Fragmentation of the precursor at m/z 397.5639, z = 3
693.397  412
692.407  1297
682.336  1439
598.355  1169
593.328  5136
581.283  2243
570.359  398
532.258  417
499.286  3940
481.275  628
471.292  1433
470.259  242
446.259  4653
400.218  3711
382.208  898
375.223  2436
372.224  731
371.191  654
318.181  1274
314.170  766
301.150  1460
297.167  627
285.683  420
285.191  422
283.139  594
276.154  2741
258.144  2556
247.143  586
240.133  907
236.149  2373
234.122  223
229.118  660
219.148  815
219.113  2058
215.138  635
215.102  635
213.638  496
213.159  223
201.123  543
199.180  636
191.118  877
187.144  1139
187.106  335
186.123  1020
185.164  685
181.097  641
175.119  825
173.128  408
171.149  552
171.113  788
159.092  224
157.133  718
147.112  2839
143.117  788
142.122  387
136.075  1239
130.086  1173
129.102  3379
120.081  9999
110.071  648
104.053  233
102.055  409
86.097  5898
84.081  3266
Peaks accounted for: imm. K-17 84.081, imm. E 102.055, imm. F 120.081, y1-18 129.102, y1-17 130.086, int AV-28 143.117, y1 147.112, int AV 171.113, b2 186.123, int DV-28 187.106, int FA-28 191.118, int VE-28 201.123, int DV 215.102, int FA 219.113, int VF-28 219.148, int VE 229.118, int VF 247.143, y2-18 258.144, y2 276.154, b3-18 283.139, y5^2+ 297.167, b3 301.150, int DVV 314.170, int VFA 318.181, a4 372.224, y3 375.223, b4-18 382.208, b4 400.218, y4 446.259, a5 471.292, b5-18 481.275, b5 499.286, a6 570.359, y5 593.328, b6 598.355
Best hit: GKDVVVFAVEK
Probability: 0.99
Modified residues: none
Monoisotopic mass: 1189.6707 Da
Precursor error: -0.7 ppm
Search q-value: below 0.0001
Precursor neutral mass: 1189.670 Da
Stretches of unproven order: G1-K2

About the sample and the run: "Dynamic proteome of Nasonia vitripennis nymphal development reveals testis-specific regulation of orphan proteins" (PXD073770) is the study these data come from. The sample was prepared from Nasonia vitripennis. Digestion: trypsin. Tandem mass spectra were obtained on Q Exactive HF.